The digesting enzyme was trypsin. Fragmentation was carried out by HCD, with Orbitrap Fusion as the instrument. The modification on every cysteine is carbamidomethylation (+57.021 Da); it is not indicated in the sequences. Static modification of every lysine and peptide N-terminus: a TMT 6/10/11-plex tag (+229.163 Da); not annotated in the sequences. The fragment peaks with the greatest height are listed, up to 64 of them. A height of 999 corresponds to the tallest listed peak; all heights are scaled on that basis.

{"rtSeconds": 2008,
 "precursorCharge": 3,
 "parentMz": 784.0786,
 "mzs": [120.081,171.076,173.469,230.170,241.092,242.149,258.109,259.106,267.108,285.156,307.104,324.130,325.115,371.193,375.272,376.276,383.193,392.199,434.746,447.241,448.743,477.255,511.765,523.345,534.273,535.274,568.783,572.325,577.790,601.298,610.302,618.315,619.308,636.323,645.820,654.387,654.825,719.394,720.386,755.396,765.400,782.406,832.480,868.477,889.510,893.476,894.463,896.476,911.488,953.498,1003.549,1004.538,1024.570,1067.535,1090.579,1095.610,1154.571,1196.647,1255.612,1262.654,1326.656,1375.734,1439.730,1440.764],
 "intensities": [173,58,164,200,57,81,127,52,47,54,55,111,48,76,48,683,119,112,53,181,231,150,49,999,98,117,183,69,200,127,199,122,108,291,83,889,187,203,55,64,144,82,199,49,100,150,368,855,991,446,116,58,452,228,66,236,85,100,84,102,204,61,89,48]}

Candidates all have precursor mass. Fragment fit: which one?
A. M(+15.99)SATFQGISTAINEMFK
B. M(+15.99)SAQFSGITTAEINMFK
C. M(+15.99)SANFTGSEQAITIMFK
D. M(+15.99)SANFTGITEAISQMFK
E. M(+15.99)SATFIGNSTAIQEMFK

Candidate E. b and y ions with a match: 6 for A, 5 for B, 4 for C, 5 for D and 16 for E.

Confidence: 0.99
Assignments: 120.081 F immonium, 230.170 whole tag, 241.092 internal-GNS-H2O, 242.149 internal-IQ, 258.109 internal-QE, 259.106 internal-GNS, 285.156 internal-IGN, 371.193 internal-IQE, 376.276 y1, 447.241 y5-H2O(2+), 523.345 y2, 535.274 b3, 572.325 b4-CH4SO, 618.315 b4-H2O, 636.323 b4, 654.387 y3, 719.394 b5-CH4SO, 832.480 b6-CH4SO, 868.477 a6, 893.476 y5-H2O, 894.463 y5-NH3, 896.476 b6, 911.488 y5, 953.498 b7, 1024.570 y6, 1067.535 b8, 1090.579 b9-CH4SO, 1095.610 y7, 1154.571 b9, 1196.647 y8, 1255.612 b10, 1262.654 b11-CH4SO, 1326.656 b11, 1375.734 b12-CH4SO, 1439.730 b12